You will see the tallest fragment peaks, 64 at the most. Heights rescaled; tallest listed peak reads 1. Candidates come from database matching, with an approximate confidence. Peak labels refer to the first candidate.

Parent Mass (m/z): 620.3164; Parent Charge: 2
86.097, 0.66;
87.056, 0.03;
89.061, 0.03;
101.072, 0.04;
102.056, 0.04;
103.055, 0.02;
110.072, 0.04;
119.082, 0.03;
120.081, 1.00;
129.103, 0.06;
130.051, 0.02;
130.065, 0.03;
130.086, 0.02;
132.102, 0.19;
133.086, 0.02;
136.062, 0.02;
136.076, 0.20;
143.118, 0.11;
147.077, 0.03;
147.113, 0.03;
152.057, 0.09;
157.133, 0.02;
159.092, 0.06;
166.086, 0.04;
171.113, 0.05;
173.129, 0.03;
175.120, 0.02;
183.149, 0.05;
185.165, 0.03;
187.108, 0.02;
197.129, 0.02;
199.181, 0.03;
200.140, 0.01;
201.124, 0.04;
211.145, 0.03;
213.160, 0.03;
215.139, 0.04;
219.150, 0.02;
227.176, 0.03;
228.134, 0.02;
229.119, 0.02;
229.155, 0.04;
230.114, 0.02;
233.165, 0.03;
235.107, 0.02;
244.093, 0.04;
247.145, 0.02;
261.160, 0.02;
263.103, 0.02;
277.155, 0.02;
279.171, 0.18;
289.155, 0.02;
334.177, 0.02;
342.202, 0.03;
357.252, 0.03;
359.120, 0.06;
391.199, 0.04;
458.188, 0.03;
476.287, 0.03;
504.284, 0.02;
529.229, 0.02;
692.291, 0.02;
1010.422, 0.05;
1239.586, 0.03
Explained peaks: [(132.102, "y1 +L"), (279.171, "y2 +F"), (171.113, "b2 +GL"), (334.177, "b3 +Y"), (391.199, "b4 +G"), (504.284, "b5 +I"), (261.160, "y2-H2O"), (143.118, "a2"), (476.287, "a5"), (200.140, "int. IN-CO"), (219.150, "int. VF-CO"), (228.134, "int. IN"), (244.093, "int. NE"), (247.145, "int. VF"), (277.155, "int. LY"), (359.120, "int. NED"), (458.188, "int. NEDV"), (86.097, "imm(L/I)"), (87.056, "imm(N)"), (102.056, "imm(E)"), (120.081, "imm(F)"), (136.076, "imm(Y)")]
Sequence: GLYGINEDVFL
P(correct): 0.80
Lower-ranked matches: another sequence or form, probability 0.20

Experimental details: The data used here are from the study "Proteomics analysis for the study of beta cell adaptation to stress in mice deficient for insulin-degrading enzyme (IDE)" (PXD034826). The sample material stems from Mus musculus. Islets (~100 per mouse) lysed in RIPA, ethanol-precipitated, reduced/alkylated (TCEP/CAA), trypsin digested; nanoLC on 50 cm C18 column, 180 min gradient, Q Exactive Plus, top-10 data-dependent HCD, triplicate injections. Sample conditions: strain: NOD; material: pancreatic islets. The enzyme used for digestion was trypsin. Processing: isotope clusters collapsed and converted to charge 1; other peaks left as measured.